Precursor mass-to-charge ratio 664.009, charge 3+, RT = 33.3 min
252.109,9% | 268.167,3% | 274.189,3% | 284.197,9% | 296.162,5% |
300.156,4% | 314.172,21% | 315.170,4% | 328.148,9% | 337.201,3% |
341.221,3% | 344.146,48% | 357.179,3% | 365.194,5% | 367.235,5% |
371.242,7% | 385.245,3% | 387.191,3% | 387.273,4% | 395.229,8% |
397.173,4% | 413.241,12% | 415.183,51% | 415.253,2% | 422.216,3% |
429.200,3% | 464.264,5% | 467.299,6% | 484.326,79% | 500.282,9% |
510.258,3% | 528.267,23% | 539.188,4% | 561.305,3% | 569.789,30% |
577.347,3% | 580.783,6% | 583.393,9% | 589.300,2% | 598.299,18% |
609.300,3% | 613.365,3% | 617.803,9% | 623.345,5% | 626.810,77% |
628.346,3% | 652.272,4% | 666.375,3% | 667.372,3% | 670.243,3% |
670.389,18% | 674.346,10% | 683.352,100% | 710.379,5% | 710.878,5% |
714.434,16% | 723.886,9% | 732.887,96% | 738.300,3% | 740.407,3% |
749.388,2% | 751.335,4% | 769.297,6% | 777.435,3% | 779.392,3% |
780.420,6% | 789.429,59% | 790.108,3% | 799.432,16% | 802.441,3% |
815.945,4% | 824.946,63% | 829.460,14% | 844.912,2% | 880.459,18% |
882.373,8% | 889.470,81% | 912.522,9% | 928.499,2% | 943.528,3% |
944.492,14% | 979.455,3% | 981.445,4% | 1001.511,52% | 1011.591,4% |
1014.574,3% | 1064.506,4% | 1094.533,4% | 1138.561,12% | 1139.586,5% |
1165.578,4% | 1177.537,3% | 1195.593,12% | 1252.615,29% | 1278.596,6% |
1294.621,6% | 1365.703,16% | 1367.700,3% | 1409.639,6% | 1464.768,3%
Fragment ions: 274.189 = y2, 371.242 = y3, 500.282 = y4, 613.365 = y5, 670.389 = y6, 799.432 = y7, 912.522 = y8, 1011.591 = y9, 880.459 = y16++, 738.300 = b7, 979.455 = b9
First choice: ETYTGADIQVLEGLEPVR [high, 90%]
Backbone bonds with an ion: 10 of 17
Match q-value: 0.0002
Species: Myxococcus xanthus
Observed mass: 1989.005 Da

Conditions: The sample material stems from Myxococcus xanthus DK 1622. Sample conditions: strain: DK1622 background; material: cells. Proteins were proteolysed with trypsin. The fragmentation method was HCD, and the measurements were made on Orbitrap Exploris 480.